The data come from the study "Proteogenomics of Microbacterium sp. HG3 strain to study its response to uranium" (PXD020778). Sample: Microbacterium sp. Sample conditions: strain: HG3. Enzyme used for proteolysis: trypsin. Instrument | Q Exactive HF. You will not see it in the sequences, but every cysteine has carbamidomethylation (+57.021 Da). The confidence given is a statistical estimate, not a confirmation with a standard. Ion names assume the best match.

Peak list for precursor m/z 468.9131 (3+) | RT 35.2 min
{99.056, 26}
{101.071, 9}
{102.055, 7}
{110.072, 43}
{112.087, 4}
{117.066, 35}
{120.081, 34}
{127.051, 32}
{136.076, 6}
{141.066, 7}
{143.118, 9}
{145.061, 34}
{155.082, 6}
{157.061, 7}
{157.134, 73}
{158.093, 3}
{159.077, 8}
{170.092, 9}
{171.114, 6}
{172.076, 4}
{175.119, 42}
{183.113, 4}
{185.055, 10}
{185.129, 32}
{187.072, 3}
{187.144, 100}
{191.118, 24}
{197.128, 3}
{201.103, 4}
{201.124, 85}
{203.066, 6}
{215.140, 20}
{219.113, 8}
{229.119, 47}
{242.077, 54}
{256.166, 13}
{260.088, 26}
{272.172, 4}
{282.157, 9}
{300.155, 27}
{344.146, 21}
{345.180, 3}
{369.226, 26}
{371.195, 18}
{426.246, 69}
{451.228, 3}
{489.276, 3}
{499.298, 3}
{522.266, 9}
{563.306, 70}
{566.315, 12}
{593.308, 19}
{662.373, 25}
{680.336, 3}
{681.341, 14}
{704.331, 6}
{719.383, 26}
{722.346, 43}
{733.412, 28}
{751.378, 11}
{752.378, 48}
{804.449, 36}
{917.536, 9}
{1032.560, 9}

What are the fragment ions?
175.119 is y1, 272.172 is y2, 369.226 is y3, 426.246 is y4, 563.306 is y5, 282.157 is y5^2, 662.373 is y6, 733.412 is y7, 804.449 is y8, 917.536 is y9, 1032.560 is y10, 145.061 is b2, 260.088 is b3, 158.093 is y1-17, 127.051 is b2-18, 242.077 is b3-18, 117.066 is a2, 256.166 is int LAA, 300.155 is int DLA, 344.146 is int DLD, 371.195 is int DLAA, 110.072 is Imm-H, 112.087 is Imm-R-17

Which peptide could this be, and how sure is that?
{"GSDLDLAAVHGPPR": "very high"}

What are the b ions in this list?
b2 and b3.

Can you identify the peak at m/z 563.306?
You are looking at y5 at m/z 563.306, which corresponds to the last 5 residues (HGPPR), charge 1+.

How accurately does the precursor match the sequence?
The m/z calculates to 468.9125, so the error is +1.2 ppm.

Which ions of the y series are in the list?
y1, y2, y3, y4, y5, y6, y7, y8, y9 and y10.